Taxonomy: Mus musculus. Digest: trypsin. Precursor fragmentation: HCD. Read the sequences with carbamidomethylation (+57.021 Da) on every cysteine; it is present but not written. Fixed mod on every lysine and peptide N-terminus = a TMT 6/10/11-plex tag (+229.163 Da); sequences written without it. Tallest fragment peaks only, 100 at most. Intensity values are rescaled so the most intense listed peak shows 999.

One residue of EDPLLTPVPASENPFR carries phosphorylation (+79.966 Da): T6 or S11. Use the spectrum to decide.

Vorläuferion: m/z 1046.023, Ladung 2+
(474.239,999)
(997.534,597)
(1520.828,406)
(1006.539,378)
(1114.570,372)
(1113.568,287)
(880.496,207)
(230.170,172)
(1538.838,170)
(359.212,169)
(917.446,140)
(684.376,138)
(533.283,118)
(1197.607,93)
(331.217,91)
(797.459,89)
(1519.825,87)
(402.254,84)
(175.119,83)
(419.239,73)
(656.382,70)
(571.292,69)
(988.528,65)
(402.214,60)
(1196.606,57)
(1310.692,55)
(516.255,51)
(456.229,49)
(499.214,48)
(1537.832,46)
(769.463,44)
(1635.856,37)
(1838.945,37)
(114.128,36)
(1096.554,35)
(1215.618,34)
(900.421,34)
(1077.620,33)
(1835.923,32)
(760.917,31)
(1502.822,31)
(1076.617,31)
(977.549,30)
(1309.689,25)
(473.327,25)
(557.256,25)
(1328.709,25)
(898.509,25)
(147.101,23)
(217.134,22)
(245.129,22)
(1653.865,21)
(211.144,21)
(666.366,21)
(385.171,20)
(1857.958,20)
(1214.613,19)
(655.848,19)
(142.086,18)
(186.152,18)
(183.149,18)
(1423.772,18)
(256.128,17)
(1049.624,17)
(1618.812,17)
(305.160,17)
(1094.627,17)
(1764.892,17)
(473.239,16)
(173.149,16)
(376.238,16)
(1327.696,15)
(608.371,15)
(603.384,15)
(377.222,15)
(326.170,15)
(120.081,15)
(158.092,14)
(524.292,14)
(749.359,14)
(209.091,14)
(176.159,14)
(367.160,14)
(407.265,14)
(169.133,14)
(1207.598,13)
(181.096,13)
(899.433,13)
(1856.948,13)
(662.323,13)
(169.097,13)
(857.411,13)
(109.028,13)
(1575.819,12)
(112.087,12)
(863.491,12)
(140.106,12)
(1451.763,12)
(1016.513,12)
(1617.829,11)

The site is T6, that is, EDPLLT(ph)PVPASENPFR. y6 at 749.359, y8 at 917.446 and y10 at 1113.568 can be matched with the modification on T6, but not with it on S11.

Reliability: firm
Annotated peaks: 474.239 (b2), 1114.570 (y10 iso1), 1113.568 (y10), 880.496 (b6-98), 230.170 (cleaved tag), 359.212 (b1), 917.446 (y8), 684.376 (b4), 533.283 (y4), 331.217 (a1), 797.459 (b5), 1519.825 (y14-98), 175.119 (y1), 419.239 (y3), 656.382 (a4), 571.292 (b3), 402.214 (y3-17), 1196.606 (y11-98), 516.255 (y4-17), 456.229 (b2-18), 499.214 (internal-PASEN), 769.463 (a5), 900.421 (y8-17), 1077.620 (b8-98 iso1), 1076.617 (b8-98), 977.549 (b7-98), 1309.689 (y12-98), 217.134 (internal-PF-28), 245.129 (internal-PF), 211.144 (internal-PL), 666.366 (b4-18), 385.171 (internal-PASE), 183.149 (internal-PL-28), 256.128 (internal-PAS), 305.160 (y2-17), 326.170 (internal-DPL), 120.081 (F immonium), 158.092 (y1-17), 749.359 (y6), 899.433 (y8-18), 662.323 (y5), 169.097 (internal-PA), 112.087 (R-17 immonium), 1016.513 (y9)